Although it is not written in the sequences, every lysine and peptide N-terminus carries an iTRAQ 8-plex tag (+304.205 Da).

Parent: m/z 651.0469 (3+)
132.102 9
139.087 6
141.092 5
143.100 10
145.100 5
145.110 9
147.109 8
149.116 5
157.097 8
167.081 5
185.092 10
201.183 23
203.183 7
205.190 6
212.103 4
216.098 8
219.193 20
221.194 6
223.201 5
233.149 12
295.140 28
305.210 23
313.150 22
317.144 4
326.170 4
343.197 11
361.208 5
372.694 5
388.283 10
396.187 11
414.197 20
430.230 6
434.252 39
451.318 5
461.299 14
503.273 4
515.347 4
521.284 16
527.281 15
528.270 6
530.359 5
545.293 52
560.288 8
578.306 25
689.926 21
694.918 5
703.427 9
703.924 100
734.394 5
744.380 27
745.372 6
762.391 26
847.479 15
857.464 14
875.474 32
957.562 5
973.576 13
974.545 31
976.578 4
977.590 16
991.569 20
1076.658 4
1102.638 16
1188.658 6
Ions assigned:
m/z 132.102: y1
m/z 233.149: y2
m/z 361.208: y3
m/z 545.293: y5
m/z 977.590: y6
m/z 1076.658: y7
m/z 434.252: b1
m/z 521.284: b2
m/z 578.306: b3
m/z 762.391: b5
m/z 875.474: b6
m/z 974.545: b7
m/z 703.924: b8(2+)
m/z 343.197: y3-H2O
m/z 430.230: y4-H2O
m/z 527.281: y5-H2O
m/z 528.270: y5-NH3
m/z 503.273: b2-H2O
m/z 560.288: b3-H2O
m/z 744.380: b5-H2O
m/z 857.464: b6-H2O
m/z 694.918: b8-H2O(2+)
m/z 734.394: a5
m/z 847.479: a6
m/z 157.097: internal PS-CO
m/z 167.081: internal PS-H2O
m/z 185.092: internal PS
m/z 216.098: internal SQ
m/z 295.140: internal PSQ-H2O
m/z 313.150: internal PSQ
m/z 317.144: internal SQT
m/z 414.197: internal PSQT
m/z 530.359: internal KP
m/z 305.210: cleaved tag
Possible peptides: {"ESGPSLVKPSQTL": "very strong, 99%"}
Molecular formula: C72[13C]14H147N21[15N]2O27 | Calculated mass: 1950.1247 Da | Error: -3.0 ppm | Share of listed intensity explained: 70% | Backbone bonds with an ion: 10 of 12 | Measured neutral mass: 1950.119 Da | Peptide ends: one end was not made by the enzyme | Order not shown by the fragments: P4-S5, P9-S10

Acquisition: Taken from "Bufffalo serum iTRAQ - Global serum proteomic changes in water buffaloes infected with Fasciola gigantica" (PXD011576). Material from Bos taurus was analysed. Sample details: material: serum; extract: abundant protein depletion (ProteoMiner), tryptic peptides. The protease used was trypsin. Recorded with HCD fragmentation (instrument: LTQ Orbitrap).